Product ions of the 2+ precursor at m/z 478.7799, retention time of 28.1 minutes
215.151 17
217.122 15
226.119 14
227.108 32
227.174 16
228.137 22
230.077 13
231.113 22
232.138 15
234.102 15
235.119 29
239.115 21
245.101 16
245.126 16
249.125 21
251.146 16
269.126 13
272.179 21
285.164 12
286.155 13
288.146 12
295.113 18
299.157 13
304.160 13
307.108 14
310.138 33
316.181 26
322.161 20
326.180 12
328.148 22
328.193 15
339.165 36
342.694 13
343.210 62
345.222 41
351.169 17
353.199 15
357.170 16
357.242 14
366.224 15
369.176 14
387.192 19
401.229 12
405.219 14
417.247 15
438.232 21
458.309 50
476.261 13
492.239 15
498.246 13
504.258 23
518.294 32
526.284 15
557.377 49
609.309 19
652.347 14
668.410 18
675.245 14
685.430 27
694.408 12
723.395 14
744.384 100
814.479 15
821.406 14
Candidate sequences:
* AAEQVLIGR 99%
Modified residues: none | Formula: C41H73N13O13 | Theoretical neutral mass: 955.5451 Da | Share of listed intensity explained: 17% | Backbone bonds with an ion: 6 of 8 | Measured neutral mass: 955.545 Da
Annotation: y2 232.138, y3 345.222, y4 458.309, y5 557.377, y6 685.430, y7 814.479, y3-NH3 328.193, y6-NH3 668.410

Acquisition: The sample under study is from Arabidopsis thaliana. The sample: extract: IgG bead affinity purification, in-gel tryptic digest. Enzyme: trypsin. The measurements were made on maXis.